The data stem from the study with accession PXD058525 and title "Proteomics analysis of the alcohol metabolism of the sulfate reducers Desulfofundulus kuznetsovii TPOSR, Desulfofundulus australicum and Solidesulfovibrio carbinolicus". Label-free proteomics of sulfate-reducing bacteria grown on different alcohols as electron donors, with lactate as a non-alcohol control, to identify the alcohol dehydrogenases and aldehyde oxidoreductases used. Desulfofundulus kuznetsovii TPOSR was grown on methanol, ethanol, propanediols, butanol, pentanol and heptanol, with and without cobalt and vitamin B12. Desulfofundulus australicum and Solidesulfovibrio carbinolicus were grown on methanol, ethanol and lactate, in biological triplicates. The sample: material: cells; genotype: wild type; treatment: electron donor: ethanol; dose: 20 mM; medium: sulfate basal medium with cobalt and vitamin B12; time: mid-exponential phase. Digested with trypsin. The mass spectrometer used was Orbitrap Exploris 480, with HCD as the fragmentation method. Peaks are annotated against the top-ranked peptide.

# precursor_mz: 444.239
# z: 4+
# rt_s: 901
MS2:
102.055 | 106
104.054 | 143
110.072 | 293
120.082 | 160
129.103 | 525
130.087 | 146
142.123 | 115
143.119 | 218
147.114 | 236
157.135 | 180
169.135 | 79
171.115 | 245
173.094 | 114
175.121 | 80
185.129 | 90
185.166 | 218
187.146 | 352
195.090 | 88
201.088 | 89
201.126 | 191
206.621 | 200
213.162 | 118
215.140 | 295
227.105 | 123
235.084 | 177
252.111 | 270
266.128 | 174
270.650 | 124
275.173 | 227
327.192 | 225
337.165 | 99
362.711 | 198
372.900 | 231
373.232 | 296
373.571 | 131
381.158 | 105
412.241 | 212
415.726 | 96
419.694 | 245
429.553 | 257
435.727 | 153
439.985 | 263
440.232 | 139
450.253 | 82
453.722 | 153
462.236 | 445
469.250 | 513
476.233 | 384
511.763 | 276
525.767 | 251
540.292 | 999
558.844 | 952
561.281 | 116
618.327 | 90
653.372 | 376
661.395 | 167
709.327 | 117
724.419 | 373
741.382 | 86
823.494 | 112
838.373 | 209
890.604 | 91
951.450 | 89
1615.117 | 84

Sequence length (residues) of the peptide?
17 residues in total.

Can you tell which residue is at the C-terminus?
K (lysine).

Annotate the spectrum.
102.055 = imm E, 110.072 = imm H, 129.103 = y1-H2O, 130.087 = y1-NH3, 143.119 = internal VA-CO, 147.114 = y1, 157.135 = internal AL-CO, 171.115 = internal VA, 173.094 = internal EA-CO, 185.129 = internal AL, 185.166 = internal IV-CO, 195.090 = internal GH, 201.088 = internal EA, 206.621 = y4²⁺, 213.162 = internal IV, 235.084 = b2-NH3, 252.111 = b2, 266.128 = internal AGH, 270.650 = y6²⁺, 275.173 = y3, 327.192 = y7²⁺, 337.165 = internal AGHA, 362.711 = y8²⁺, 381.158 = b3, 412.241 = y9²⁺, 415.726 = y16⁴⁺, 419.694 = b7²⁺, 439.985 = precursor-NH3⁴⁺, 440.232 = precursor-NH3⁴⁺+i, 469.250 = y5, 476.233 = b8²⁺, 525.767 = b9²⁺, 540.292 = y6, 561.281 = b10²⁺, 653.372 = y7, 709.327 = b6, 724.419 = y8, 741.382 = b14-H2O²⁺, 823.494 = y9, 838.373 = b7, 951.450 = b8

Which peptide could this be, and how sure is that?
1. NHEKEAEIVALAGHAGK	99%